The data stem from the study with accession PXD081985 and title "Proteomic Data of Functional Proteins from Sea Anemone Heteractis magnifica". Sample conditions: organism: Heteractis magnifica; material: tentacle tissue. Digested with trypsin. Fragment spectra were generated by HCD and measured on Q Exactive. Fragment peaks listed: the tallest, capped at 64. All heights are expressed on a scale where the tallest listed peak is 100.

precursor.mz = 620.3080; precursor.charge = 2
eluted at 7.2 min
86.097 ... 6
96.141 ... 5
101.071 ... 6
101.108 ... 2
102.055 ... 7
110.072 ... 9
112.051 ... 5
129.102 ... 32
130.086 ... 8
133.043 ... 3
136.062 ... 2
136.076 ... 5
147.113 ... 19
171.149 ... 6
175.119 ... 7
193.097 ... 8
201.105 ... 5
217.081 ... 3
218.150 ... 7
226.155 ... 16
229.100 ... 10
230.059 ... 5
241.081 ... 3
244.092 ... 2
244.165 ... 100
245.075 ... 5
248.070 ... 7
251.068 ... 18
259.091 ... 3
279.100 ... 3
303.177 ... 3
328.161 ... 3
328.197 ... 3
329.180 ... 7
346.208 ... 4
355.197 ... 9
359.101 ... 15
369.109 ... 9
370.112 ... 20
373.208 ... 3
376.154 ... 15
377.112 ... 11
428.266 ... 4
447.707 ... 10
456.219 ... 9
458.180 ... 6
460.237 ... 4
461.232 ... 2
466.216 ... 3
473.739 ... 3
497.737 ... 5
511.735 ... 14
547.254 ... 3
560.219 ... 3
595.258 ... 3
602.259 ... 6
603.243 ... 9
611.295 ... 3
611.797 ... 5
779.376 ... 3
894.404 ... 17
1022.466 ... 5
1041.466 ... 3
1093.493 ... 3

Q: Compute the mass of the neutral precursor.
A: Neutral mass: 1238.601 Da; formula: (m/z − 1.00728) × 2.

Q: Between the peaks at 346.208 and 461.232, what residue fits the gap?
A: Spacing 115.024 -> aspartate (D), residue mass 115.027.

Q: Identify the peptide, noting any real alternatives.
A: HGRDEIADQAK
Certainty: 0.99

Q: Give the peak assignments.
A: 86.097 -> Imm-L/I | 101.071 -> Imm-Q | 101.108 -> Imm-K | 102.055 -> Imm-E | 110.072 -> Imm-H | 129.102 -> y1-H2O | 130.086 -> y1-NH3 | 147.113 -> y1 | 218.150 -> y2 | 328.197 -> y3-H2O | 329.180 -> y3-NH3 | 346.208 -> y3 | 447.707 -> b8^2 | 461.232 -> y4 | 466.216 -> b4 | 511.735 -> b9^2 | 547.254 -> b10^2 | 595.258 -> b5 | 611.797 -> p-NH3^2 | 779.376 -> b7 | 894.404 -> b8 | 1022.466 -> b9 | 1093.493 -> b10

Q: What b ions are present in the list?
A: b4, b5, b7, b8, b9 and b10.

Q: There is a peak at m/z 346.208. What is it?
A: The peak at m/z 346.208 is y3: the last 3 residues (QAK), charge 1+.

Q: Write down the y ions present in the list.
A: y1, y2, y3 and y4.